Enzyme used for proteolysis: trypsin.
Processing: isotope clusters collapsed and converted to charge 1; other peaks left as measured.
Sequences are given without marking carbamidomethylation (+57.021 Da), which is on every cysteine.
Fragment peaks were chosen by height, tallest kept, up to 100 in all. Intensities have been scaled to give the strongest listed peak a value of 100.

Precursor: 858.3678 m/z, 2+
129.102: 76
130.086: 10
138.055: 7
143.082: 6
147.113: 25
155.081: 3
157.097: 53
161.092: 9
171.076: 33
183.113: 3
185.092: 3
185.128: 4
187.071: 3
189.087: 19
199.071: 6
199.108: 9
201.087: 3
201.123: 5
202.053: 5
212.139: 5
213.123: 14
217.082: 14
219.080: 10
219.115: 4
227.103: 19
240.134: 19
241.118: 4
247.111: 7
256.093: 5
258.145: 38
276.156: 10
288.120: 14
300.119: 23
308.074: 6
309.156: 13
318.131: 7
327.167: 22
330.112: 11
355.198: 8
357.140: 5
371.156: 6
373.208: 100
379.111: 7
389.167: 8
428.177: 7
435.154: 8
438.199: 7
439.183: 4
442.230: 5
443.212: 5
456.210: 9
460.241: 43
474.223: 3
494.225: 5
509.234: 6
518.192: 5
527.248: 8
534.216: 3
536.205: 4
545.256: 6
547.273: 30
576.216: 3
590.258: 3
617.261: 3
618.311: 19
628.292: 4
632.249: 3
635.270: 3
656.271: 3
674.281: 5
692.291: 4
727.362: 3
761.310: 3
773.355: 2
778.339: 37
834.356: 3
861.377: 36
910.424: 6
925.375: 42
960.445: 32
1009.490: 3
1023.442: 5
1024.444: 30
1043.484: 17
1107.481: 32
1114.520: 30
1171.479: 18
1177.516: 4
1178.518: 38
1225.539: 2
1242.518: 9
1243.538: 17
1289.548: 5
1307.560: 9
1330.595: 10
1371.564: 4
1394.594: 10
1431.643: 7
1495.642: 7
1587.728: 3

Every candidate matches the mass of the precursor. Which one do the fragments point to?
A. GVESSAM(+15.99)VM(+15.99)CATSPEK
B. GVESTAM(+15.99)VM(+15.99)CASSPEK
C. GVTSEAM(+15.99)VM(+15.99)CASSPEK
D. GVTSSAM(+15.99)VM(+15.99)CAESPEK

Answer: C, GVTSEAM(+15.99)VM(+15.99)CASSPEK. Per candidate, the matched b and y ions number 5 for A, 15 for B, 17 for C and 7 for D.

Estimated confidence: near certain, 99%
Identified fragments: 147.113 = y1 | 276.156 = y2 | 373.208 = y3 | 460.241 = y4 | 547.273 = y5 | 618.311 = y6 | 778.339 = y7 | 925.375 = y8 | 1024.444 = y9 | 1171.479 = y10 | 1242.518 = y11 | 1371.564 = y12 | 157.097 = b2 | 258.145 = b3 | 474.223 = b5 | 545.256 = b6 | 692.291 = b7 | 130.086 = y1-NH3 | 355.198 = y3-H2O | 442.230 = y4-H2O | 443.212 = y4-NH3 | 761.310 = y7-NH3 | 861.377 = y8-CH4SO | 960.445 = y9-CH4SO | 1107.481 = y10-CH4SO | 1178.518 = y11-CH4SO | 1307.560 = y12-CH4SO | 1394.594 = y13-CH4SO | 1495.642 = y14-CH4SO | 240.134 = b3-H2O | 327.167 = b4-H2O | 456.210 = b5-H2O | 527.248 = b6-H2O | 628.292 = b7-CH4SO | 674.281 = b7-H2O | 727.362 = b8-CH4SO | 773.355 = b8-H2O | 129.102 = a2 | 161.092 = internal TS-CO | 171.076 = internal TS-H2O | 183.113 = internal VT-H2O | 185.092 = internal SP | 189.087 = internal TS | 199.071 = internal SE-H2O | 199.108 = internal PE-CO | 201.087 = internal EA | 201.123 = internal VT | 217.082 = internal SE | 219.080 = internal AM(+15.99) | 219.115 = internal M(+15.99)V-CO | 227.103 = internal PE | 247.111 = internal M(+15.99)V | 288.120 = internal SEA | 300.119 = internal TSE-H2O | 308.074 = internal M(+15.99)C | 318.131 = internal TSE | 379.111 = internal M(+15.99)CA | 389.167 = internal TSEA | 435.154 = internal SEAM(+15.99)